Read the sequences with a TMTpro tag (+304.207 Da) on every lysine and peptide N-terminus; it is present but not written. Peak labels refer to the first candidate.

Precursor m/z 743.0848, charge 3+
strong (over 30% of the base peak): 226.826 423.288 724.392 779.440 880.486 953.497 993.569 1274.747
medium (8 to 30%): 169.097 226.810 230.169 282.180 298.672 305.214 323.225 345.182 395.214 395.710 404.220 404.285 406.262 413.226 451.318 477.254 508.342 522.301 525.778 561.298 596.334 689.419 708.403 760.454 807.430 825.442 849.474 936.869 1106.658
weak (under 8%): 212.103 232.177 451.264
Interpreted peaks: 169.097 = int. PA, 282.180 = int. PAL, 305.214 = tag ion, 406.262 = b1, 451.264 = y3, 522.301 = y4, 596.334 = b2, 708.403 = y6, 724.392 = b3, 779.440 = y7, 807.430 = b4-H2O, 825.442 = b4, 880.486 = y8, 953.497 = b5, 993.569 = y9, 1106.658 = y10, 1274.747 = y12
Interpretation: TW[+3.9949]QTQPALLTASVALYR
Confidence: 90%
Lower-ranked matches: none in contention
Modifications: oxidation to kynurenine on W2
Formula: C95[13C]7H164N24[15N]2O29
Error: -0.3 ppm
Measured neutral mass: 2226.233 Da

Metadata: For digestion, trypsin was used. Spectra were acquired on Orbitrap Fusion Lumos.